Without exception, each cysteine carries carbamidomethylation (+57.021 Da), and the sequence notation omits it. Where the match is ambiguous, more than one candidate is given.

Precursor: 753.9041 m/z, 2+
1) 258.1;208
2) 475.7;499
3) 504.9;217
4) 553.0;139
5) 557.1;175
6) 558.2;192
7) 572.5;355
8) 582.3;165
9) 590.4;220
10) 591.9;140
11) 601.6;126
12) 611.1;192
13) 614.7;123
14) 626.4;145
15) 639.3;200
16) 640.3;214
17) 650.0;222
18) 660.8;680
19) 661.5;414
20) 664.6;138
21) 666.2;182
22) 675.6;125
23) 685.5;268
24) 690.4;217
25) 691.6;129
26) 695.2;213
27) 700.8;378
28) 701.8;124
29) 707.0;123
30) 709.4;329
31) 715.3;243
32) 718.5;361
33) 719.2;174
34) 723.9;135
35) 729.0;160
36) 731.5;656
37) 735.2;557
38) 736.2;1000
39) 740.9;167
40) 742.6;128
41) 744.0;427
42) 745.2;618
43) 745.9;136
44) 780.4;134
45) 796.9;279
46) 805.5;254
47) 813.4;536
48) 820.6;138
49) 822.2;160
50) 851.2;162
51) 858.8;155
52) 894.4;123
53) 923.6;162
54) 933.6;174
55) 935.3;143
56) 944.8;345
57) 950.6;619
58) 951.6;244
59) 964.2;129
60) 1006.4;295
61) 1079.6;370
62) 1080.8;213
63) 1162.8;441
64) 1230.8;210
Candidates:
  ADAAVEHQLAGVGLR - 99%
Modified residues: none; Precursor error: -0.9 ppm; Intensity explained: 25%; Bond coverage: 7 of 14; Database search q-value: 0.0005; Source protein: Chalcone isomerase domain-containing protein (KP509_20G092200, A0A8T2SLA4); Position in protein: 103-117
Interpreted peaks: 258.1 b3, 572.5 y6, 685.5 y7, 718.5 y14^2+, 745.2 p-H2O^2+, 805.5 b8-NH3, 813.4 y8, 933.6 y9-NH3, 950.6 y9, 951.6 y9 isotope, 1079.6 y10, 1080.8 y10 isotope

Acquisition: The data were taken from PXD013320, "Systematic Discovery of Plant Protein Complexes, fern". In terms of species, the sample is from Ceratopteris richardii. The sample: run type: fraction series; material: frond extract; extract: native extract, size exclusion chromatography. Protein cleavage by trypsin. MS used: Orbitrap Fusion. Fragment masses are of low resolution, good to about 0.5 m/z.